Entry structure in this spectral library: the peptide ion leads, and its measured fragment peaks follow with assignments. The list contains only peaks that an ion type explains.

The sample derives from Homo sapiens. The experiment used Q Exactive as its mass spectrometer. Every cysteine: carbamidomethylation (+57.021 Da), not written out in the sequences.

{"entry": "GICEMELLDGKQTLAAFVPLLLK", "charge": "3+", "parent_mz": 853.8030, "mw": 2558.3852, "peaks": [[183.148, 0.10, "int. PL-CO"], [185.128, 0.09, "int. LA"], [186.123, 0.07, "int. GK"], [187.143, 0.13, "y3++"], [211.143, 0.16, "int. PL"], [215.138, 0.10, "int. TL"], [243.132, 0.09, "int. EL"], [260.196, 0.16, "y2+"], [261.089, 0.10, "int. EM"], [262.085, 0.09, "int. CE-CO"], [290.079, 0.33, "int. CE"], [301.150, 0.08, "int. DGK"], [324.226, 0.29, "int. PLL"], [331.142, 0.22, "b3+"], [343.197, 0.08, "int. QTL"], [373.279, 0.10, "y3+"], [374.176, 0.07, "int. MEL"], [414.234, 0.07, "int. LDGK"], [421.119, 0.21, "int. CEM"], [437.310, 0.14, "int. PLLL"], [460.185, 0.13, "b4+"], [550.161, 0.13, "int. CEME"], [583.416, 1.00, "y5+"], [682.481, 0.24, "y6+"], [720.271, 0.11, "b6+"], [807.478, 0.18, "y15++"], [829.555, 0.47, "y7+"], [833.355, 0.11, "b7+"], [864.024, 0.12, "y16++"], [900.589, 0.50, "y8+"], [971.627, 0.70, "y9+"], [985.096, 0.12, "y18++"], [985.585, 0.11, "y18++ isotope"], [1050.610, 0.10, "y19++"], [1084.710, 0.22, "y10+"], [1115.127, 0.08, "y20++"], [1185.753, 0.14, "y11+"], [1313.797, 0.07, "y12+"], [1475.679, 0.07, "b13+"]]}
Probability: 0.99

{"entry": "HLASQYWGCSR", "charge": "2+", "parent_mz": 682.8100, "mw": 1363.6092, "peaks": [[101.071, 0.04, "Imm-Q"], [110.071, 0.85, "Imm-H"], [136.075, 0.08, "Imm-Y"], [175.119, 0.12, "y1+"], [185.127, 0.03, "int. LA"], [216.098, 0.06, "int. SQ"], [223.155, 0.93, "a2+"], [251.150, 1.00, "b2+"], [304.177, 0.24, "b3-H2O+"], [322.187, 0.09, "b3+"], [409.216, 0.04, "b4+"], [479.205, 0.09, "y4+"], [509.278, 0.04, "a5+"], [537.268, 0.03, "b5+"], [665.281, 0.13, "y5+"], [673.801, 0.14, "prec-H2O++"], [700.343, 0.04, "b6+"], [828.338, 0.11, "y6+"], [956.395, 0.07, "y7+"], [1043.429, 0.27, "y8+"], [1096.457, 0.06, "y9-H2O+"], [1114.469, 0.92, "y9+"], [1227.554, 0.22, "y10+"]]}
Probability: 0.99

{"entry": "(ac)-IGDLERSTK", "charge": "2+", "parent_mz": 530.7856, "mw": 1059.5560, "peaks": [[84.081, 0.50, "Imm-K-NH3"], [86.097, 0.07, "Imm-L/I"], [101.108, 0.07, "Imm-K"], [102.055, 0.03, "Imm-E"], [129.102, 0.60, "y1-H2O+"], [130.087, 0.14, "y1-NH3+"], [147.113, 0.31, "y1+"], [230.150, 0.13, "y2-H2O+"], [231.133, 0.03, "y2-NH3+"], [248.160, 1.00, "y2+"], [328.162, 0.20, "b3+"], [441.246, 0.07, "b4+"], [521.779, 0.04, "prec-H2O++"], [522.273, 0.12, "prec-NH3++"], [620.325, 0.18, "y5+"], [733.409, 0.11, "y6+"], [796.382, 0.04, "b7-NH3+"], [813.409, 0.29, "b7+"], [830.426, 0.05, "y7-H2O+"]]}
Probability: 0.98

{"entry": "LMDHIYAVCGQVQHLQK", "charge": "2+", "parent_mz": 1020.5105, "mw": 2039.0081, "peaks": [[388.255, 0.19, "y3+"], [469.219, 0.25, "a4+"], [497.214, 1.00, "b4+"], [525.316, 0.20, "y4+"], [582.304, 0.42, "a5+"], [610.301, 0.97, "b5+"], [653.370, 0.20, "y5+"], [773.369, 0.33, "b6+"], [844.401, 0.32, "b7+"], [943.471, 0.19, "b8+"], [1011.989, 0.30, "prec-NH3++"], [1012.508, 0.25, "prec-NH3++ isotope"], [1097.543, 0.37, "y9+"], [1196.607, 0.26, "y10+"], [1197.610, 0.31, "y10+ isotope"], [1267.651, 0.48, "y11+"], [1430.712, 0.90, "y12+"]]}
Probability: 0.99

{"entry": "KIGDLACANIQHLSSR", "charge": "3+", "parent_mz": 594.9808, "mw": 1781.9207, "peaks": [[133.043, 0.18, "Imm-C(cam)"], [175.119, 0.20, "y1+"], [224.175, 0.09, "b2-H2O+"], [225.159, 0.07, "b2-NH3+"], [232.075, 0.09, "int. AC"], [242.186, 0.11, "b2+"], [251.149, 0.07, "int. HL"], [262.150, 0.10, "y2+"], [286.139, 0.44, "int. IGD"], [300.166, 0.25, "y5++"], [346.118, 0.08, "int. CAN"], [349.183, 0.55, "y3+"], [355.685, 0.09, "y6-NH3++"], [357.176, 0.16, "int. GDLA"], [462.267, 0.57, "y4+"], [513.276, 0.09, "y9++"], [528.779, 0.09, "b10++"], [589.308, 0.48, "prec-NH3+++"], [593.293, 0.26, "y10++"], [598.355, 0.14, "b6+"], [599.324, 1.00, "y5+"], [628.811, 0.25, "y11++"], [685.353, 0.25, "y12++"], [710.361, 0.10, "y6-NH3+"], [727.384, 0.78, "y6+"], [762.866, 0.14, "y14-NH3++"], [771.377, 0.76, "y14++"], [827.921, 0.25, "y15++"], [840.466, 0.23, "y7+"], [943.465, 0.33, "b9+"], [954.509, 0.35, "y8+"], [1025.551, 0.32, "y9+"], [1184.604, 0.10, "b11+"], [1185.581, 0.34, "y10+"], [1256.623, 0.14, "y11+"]]}
Probability: 0.99

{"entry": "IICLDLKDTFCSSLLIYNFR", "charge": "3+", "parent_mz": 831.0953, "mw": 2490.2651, "peaks": [[175.118, 0.21, "y1+"], [199.180, 1.00, "a2+"], [227.174, 0.30, "b2+"], [387.204, 0.15, "b3+"], [389.149, 0.28, "int. CLD"], [436.229, 0.12, "y3+"], [599.290, 0.61, "y4+"], [712.378, 0.77, "y5+"], [713.370, 0.25, "y5+ isotope"], [825.464, 0.81, "y6+"], [938.544, 0.19, "y7+"], [1025.563, 0.14, "y8+"], [1112.614, 0.19, "y9+"], [1272.633, 0.17, "y10+"]]}
Probability: 0.99